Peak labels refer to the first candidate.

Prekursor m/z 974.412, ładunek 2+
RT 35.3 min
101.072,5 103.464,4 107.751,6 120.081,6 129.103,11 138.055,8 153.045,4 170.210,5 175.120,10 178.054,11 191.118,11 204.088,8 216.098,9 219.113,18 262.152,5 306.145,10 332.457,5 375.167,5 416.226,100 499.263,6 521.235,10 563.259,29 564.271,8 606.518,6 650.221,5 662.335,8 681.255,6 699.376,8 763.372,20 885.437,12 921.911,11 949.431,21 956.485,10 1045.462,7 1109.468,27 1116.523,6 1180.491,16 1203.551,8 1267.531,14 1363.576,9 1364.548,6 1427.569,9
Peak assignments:
| m/z | ion |
|---|---|
| 175.12 | y1 +R |
| 262.15 | y2 +S |
| 416.23 | y4 +PG |
| 563.26 | y5 +M(ox) |
| 662.34 | y6 +V |
| 763.37 | y7 +T |
| 949.43 | y9 +GE |
| 1109.47 | y10 +C(cam) |
| 1180.49 | y11 +A |
| 1267.53 | y12 +S |
| 1427.57 | y13 +C(cam) |
| 219.11 | b2 +AF |
| 306.15 | b3 +S |
| 521.24 | b5 +SQ |
| 681.26 | b6 +C(cam) |
| 499.26 | y5-CH4SO |
| 699.38 | y7-CH4SO |
| 885.44 | y9-CH4SO |
| 1363.58 | y13-CH4SO |
| 375.17 | b4-H2O |
| 191.12 | a2 |
| 216.10 | int SQ |
| 101.07 | immonium Q |
| 120.08 | immonium F |
Best candidate: AFSSQC(cam)SAC(cam)GETVM(ox)PGSR - 99%
PTMs: carbamidomethylation on C6, carbamidomethylation on C9 and oxidation on M14
Formula: C76H122N24O30S3
Calculated monoisotopic mass: 1946.7921 Da
Bonds covered: 13 of 17
Observed mass: 1946.809 Da
Residues the ladder does not order: A1-F2, S4-Q5, G10-E11, P15-G16

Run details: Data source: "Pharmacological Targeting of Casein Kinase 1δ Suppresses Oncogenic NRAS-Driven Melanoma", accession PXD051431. The sample was taken from Homo sapiens. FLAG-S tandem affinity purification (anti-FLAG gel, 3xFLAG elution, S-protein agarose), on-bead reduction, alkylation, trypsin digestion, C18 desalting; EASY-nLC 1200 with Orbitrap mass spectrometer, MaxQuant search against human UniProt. Sample conditions: strain: SK-MEL-103; material: cells; treatment: bait: empty vector (FLAG-S); extract: tandem affinity purification (anti-FLAG then S-protein). Protein digestion was performed with trypsin. The instrument in this experiment was Q Exactive; ions were fragmented by HCD.